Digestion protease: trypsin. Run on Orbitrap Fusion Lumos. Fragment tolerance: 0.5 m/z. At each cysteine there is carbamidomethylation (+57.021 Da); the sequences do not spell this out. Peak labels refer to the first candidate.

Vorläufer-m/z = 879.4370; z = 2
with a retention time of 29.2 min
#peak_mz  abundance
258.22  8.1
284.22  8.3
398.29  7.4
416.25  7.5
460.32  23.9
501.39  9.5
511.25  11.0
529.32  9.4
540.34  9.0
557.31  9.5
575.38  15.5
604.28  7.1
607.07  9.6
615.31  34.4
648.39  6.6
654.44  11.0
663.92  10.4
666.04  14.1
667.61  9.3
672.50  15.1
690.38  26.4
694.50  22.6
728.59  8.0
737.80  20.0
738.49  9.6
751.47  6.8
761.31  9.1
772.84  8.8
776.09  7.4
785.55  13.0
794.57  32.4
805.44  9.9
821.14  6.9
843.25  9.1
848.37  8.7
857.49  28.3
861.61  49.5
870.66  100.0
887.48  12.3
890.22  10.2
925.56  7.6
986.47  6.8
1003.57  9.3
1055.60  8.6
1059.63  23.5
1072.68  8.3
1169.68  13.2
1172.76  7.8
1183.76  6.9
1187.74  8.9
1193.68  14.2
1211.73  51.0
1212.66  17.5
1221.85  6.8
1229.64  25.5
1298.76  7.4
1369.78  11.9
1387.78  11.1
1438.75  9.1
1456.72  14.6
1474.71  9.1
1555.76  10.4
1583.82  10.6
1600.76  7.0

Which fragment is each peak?
460.32: y3 +RER | 575.38: y4 +D | 690.38: y5 +D | 805.44: y6 +D | 1003.57: y8 +VV | 1229.64: y10 +PE | 615.31: y10(2+) | 666.04: y11(2+) +T | 1387.78: y12 +G | 694.50: y12(2+) | 1474.71: y13 +S | 737.80: y13(2+) | 794.57: y14(2+) +L | 284.22: b3 +GIL | 529.32: b6 +SGT | 1183.76: b12 | 1298.76: b13 +D | 1583.82: b15 +RE | 557.31: y4-H2O | 887.48: y7-NH3 | 986.47: y8-NH3 | 1369.78: y12-H2O | 1456.72: y13-H2O | 785.55: y14-H2O(2+) | 511.25: b6-H2O | 501.39: a6 | 925.56: a10 | 870.66: prec-H2O(2+)

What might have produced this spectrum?
GILSGTPEVVDDDRER
Chance of being right: 0.99

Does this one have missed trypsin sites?
Total missed: 1 (after R14).